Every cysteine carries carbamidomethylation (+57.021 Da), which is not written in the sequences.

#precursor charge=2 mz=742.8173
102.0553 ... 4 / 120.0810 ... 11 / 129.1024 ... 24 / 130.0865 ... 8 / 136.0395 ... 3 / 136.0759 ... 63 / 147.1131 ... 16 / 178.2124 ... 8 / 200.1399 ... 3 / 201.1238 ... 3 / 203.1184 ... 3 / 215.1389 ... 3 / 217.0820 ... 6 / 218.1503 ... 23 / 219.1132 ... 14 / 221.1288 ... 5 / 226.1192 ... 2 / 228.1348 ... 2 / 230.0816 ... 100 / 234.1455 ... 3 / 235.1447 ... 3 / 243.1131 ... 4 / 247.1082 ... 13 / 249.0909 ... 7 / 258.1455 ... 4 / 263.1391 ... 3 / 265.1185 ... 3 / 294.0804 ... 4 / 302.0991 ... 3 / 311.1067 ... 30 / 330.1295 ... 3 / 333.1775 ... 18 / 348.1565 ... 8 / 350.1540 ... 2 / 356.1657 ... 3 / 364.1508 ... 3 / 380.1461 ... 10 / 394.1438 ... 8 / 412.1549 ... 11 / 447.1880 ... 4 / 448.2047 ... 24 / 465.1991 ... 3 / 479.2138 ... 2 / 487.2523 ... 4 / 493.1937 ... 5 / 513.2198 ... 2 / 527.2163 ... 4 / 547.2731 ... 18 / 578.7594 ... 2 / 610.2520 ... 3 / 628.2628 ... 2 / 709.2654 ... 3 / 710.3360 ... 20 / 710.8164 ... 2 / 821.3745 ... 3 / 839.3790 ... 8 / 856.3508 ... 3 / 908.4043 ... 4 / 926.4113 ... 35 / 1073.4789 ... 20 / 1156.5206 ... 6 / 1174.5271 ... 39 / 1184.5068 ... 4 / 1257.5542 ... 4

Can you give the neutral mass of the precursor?
1483.620 Da, obtained as 2 × (m/z − 1.00728).

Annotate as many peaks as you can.
immonium Y	136.0759
y10	1174.5271
y8	926.4113
b2	311.1067
y4	448.2047
y1-H2O	129.1024
y2	218.1503
y9	1073.4789
y6	710.3360
y3	333.1775
y5	547.2731
y1	147.1131
b2-CH4SO	247.1082
b3	412.1549
immonium F	120.0810
int SEY	380.1461
y7	839.3790
b3-H2O	394.1438
y1-NH3	130.0865
b3-CH4SO	348.1565
int M[Oxidation]T	249.0909
y10-H2O	1156.5206
int SE	217.0820
int YVDD	493.1937
y8-H2O	908.4043
int FSEY	527.2163
y11-CH4SO	1257.5542
immonium E	102.0553
int FSE	364.1508
y2-NH3	201.1238
y2-H2O	200.1399
int TFSE	465.1991
int VDD	330.1295
int YV	263.1391
y7-H2O	821.3745
int YV-CO	235.1447
int DDA	302.0991
y10-H2O++	578.7594
int SEYV	479.2138
prec-CH4SO++	710.8164

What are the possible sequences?
YM[Oxidation]TFSEYVDDAK - confident, 99%